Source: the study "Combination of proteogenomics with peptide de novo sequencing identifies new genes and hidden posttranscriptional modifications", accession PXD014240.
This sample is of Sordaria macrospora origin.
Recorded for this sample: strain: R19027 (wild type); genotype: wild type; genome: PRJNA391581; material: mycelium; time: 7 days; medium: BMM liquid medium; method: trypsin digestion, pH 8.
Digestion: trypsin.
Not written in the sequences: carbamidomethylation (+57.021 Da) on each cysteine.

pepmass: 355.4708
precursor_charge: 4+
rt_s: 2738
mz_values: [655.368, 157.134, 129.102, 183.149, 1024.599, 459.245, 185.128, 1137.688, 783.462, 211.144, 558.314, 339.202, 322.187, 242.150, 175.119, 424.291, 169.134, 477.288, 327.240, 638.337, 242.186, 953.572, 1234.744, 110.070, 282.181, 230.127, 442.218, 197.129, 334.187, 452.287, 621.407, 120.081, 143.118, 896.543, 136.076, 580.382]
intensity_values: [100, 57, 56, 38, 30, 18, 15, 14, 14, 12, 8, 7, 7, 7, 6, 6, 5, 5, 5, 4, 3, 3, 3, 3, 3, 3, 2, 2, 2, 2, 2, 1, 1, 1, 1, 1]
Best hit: ALPLAGLKPVHFR
Est. probability: 0.99
Runners-up: none
Calculated monoisotopic mass: 1417.8558 Da
Cleavages seen: 11 of 12
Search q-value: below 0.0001
From protein: Phenylalanine ammonia-lyase (SMACR_05651, A0A8S8ZFE3)
Protein's organism: Sordaria macrospora
Precursor neutral mass: 1417.854 Da
Peak annotations:
mz,ion
175.119,y1 +R
322.187,y2 +F
459.245,y3 +H
230.127,y3^2
558.314,y4 +V
655.368,y5 +P
783.462,y6 +K
896.543,y7 +L
953.572,y8 +G
477.288,y8^2
1024.599,y9 +A
1137.688,y10 +L
1234.744,y11 +P
185.128,b2 +AL
282.181,b3 +P
442.218,y3-NH3
638.337,y5-NH3
157.134,a2
169.134,PV-CO internal
183.149,LP-CO internal
197.129,PV internal
211.144,LP internal
242.150,LAG internal
242.186,LK internal
334.187,PVH internal
339.202,PLAG internal
452.287,PLAGL internal
580.382,PLAGLK internal
110.070,immonium H
120.081,immonium F